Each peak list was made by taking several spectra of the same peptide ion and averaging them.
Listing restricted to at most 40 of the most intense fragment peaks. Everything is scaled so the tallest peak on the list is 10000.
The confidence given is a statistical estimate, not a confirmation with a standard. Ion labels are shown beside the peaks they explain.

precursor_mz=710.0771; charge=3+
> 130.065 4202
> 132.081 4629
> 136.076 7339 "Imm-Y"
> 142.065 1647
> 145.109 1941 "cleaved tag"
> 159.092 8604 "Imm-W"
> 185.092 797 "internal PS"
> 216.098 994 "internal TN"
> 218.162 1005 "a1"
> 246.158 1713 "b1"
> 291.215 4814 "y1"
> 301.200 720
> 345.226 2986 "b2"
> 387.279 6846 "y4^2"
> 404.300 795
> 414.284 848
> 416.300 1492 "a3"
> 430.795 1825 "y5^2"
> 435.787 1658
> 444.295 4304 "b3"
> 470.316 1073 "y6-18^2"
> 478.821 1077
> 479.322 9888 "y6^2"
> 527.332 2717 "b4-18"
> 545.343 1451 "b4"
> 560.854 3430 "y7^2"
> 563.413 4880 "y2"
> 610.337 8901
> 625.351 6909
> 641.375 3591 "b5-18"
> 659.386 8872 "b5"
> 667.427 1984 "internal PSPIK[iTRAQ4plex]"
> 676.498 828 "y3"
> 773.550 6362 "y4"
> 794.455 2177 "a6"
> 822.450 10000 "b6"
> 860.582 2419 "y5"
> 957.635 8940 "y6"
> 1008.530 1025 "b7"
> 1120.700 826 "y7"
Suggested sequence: [iTRAQ4plex]-TVVTNYWYPSPIK[iTRAQ4plex]K[iTRAQ4plex] (very strong, 99%)
Monoisotopic mass: 2127.2094 Da
Intensity explained: 79%
Bond coverage: 13 of 13
Protein match: Cytoadherence-linked asexual protein 3.1 (CLAG3.1, O77310)
Taxon: Plasmodium falciparum
Order not fixed by the main ion series: none

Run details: The sample derives from Plasmodium falciparum. How were the ions fragmented? By HCD.